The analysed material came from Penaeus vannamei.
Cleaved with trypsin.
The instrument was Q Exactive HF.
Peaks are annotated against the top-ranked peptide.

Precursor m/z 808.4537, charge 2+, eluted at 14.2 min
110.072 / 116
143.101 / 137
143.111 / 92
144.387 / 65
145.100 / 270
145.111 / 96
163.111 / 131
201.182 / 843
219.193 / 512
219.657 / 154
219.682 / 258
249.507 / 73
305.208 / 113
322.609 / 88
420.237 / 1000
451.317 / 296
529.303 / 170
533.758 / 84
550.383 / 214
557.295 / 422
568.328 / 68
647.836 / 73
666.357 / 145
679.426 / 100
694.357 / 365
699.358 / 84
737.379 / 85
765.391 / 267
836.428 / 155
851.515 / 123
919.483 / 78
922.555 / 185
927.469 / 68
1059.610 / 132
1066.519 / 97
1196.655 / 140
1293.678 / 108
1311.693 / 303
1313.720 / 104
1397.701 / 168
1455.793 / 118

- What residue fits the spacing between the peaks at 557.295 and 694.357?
  gap=137.062; residue=histidine (H); residue mass=137.059

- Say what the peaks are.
  y1 +K[+304.2054] 451.317, y2 +V 550.383, y3 +E 679.426, y5 +AT 851.515, y6 +A 922.555, y7 +H 1059.610, y8 +H 1196.655, b1 +[+304.2054]-D 420.237, b2 +H 557.295, b3 +H 694.357, b4 +A 765.391, b5 +A 836.428, b7 +TE 1066.519, b7²⁺ 533.758, a2 529.303, a3 666.357, H immonium 110.072

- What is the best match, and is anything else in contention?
  [+304.2054]-DHHAATEVK[+304.2054]
P(correct): 99%

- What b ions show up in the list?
  b1, b2, b3, b4, b5 and b7.

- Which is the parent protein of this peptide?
  Spectrin alpha chain (C7M84_018870, A0A3R7LUE4), residues 435 to 443.

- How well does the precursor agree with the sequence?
  Error -0.7 ppm vs. calculated m/z 808.4542.